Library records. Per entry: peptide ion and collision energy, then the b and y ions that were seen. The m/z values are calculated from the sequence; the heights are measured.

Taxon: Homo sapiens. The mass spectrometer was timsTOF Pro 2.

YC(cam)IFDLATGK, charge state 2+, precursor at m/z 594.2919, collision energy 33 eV
305.182[0.554] y3
324.101[1.000] b2
376.219[0.289] y4
489.303[0.599] y5
584.254[0.324] b4
604.330[0.401] y6
699.281[0.219] b5
751.398[0.659] y7
812.365[0.394] b6
864.483[0.784] y8
1024.513[0.547] y9

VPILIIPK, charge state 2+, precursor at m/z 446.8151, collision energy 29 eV
244.166[1.000] y2
310.213[0.866] b3
357.250[0.532] y3
423.297[1.000] b4
470.334[0.825] y4
583.418[0.521] y5
649.465[0.462] b6
696.502[0.784] y6
793.555[0.625] y7

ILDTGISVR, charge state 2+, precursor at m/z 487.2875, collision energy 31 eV
342.202[0.093] b3
361.219[0.119] y3
443.250[0.113] b4
474.303[0.114] y4
500.271[0.112] b5
531.325[0.246] y5
632.373[0.202] y6
747.400[1.000] y7
799.456[0.058] b8
860.484[0.282] y8

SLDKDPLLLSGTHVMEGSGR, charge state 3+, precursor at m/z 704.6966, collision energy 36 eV
376.194[0.653] y4
498.292[0.645] b9++
505.237[0.322] y5
515.740[0.781] y10++
559.256[0.773] y11++
559.272[0.542] b5
570.319[0.839] b11++
615.798[0.731] y12++
636.277[1.000] y6
656.325[0.277] b6
689.372[0.649] b13++
728.882[0.657] y14++
735.345[0.488] y7
738.906[0.748] b14++
777.409[0.781] y15++
834.922[0.653] y16++
897.459[0.322] b17++
898.970[0.368] y17++
956.483[0.645] y18++
973.452[0.483] y9
1117.505[0.256] y11
1230.590[0.438] y12

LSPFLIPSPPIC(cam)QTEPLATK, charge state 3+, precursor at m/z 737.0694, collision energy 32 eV
524.261[0.593] y9++
558.329[0.766] b5
658.377[0.540] y6
671.413[0.611] b6
677.855[0.518] y12++
759.425[0.925] y7
769.898[0.456] y14++
826.440[0.664] y15++
882.982[1.000] y16++
887.483[0.416] y8
1005.042[0.540] y18++
1047.514[0.876] y9
1048.558[0.407] y19++

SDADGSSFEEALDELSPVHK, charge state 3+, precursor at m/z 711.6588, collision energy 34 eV
274.103[0.730] b3
284.172[0.726] y2
383.240[0.689] y3
533.184[0.610] b6
567.325[0.602] y5
680.409[0.764] y6
800.896[0.602] y14++
809.452[0.498] y7
872.923[1.000] y16++
924.479[0.369] y8
930.437[0.506] y17++
965.955[0.543] y18++
1023.469[0.465] y19++

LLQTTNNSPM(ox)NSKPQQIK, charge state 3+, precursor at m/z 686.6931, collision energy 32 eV
355.234[0.582] b3
371.235[0.709] y6++
613.367[0.418] y5
694.354[0.713] y12++
751.375[0.591] y13++
801.899[0.822] y14++
852.423[1.000] y15++
916.452[0.896] y16++

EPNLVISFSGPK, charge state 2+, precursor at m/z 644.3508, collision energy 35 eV
301.187[0.334] y3
341.146[0.194] b3
388.219[0.290] y4
454.230[0.263] b4
535.287[0.423] y5
553.298[0.388] b5
622.320[1.000] y6
735.404[0.998] y7
834.472[0.587] y8
947.556[0.337] y9
1061.599[0.260] y10